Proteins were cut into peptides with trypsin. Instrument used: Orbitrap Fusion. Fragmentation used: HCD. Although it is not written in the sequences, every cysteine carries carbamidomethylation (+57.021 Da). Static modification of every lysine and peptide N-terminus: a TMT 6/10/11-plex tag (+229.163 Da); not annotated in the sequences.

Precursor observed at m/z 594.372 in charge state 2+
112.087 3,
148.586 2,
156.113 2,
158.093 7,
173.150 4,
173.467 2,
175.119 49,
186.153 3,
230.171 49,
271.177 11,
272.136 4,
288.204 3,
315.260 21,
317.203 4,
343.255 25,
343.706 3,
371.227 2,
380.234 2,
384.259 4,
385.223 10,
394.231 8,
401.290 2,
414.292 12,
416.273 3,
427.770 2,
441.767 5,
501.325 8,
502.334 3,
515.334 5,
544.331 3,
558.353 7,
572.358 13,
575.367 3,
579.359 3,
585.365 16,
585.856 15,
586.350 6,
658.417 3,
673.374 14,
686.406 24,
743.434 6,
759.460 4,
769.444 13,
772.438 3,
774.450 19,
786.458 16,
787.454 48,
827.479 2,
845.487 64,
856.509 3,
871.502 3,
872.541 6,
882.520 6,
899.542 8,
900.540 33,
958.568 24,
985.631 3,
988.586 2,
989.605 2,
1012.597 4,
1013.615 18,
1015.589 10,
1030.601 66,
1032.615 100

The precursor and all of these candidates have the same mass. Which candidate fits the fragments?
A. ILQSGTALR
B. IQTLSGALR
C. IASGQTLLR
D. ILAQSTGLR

Answer: C
Matches (b and y ions) = 6 for A, 7 for B, 13 for C and 6 for D.

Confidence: high, 99%
Annotated peaks:
mz,ion
845.487,y8
230.171,intact tag
175.119,y1
787.454,b6
900.540,b7
343.255,b1
686.406,b5
315.260,a1
774.450,y7
1013.615,b8
585.365,prec-18(2+)
585.856,prec-17(2+)
769.444,b6-18
414.292,b2
271.177,y2-17
501.325,b3
158.093,y1-17
882.520,b7-18
872.541,a7
759.460,a6
384.259,y3-17
288.204,y2
112.087,imm(R-17)
502.334,y4
985.631,a8
401.290,y3
827.479,y8-18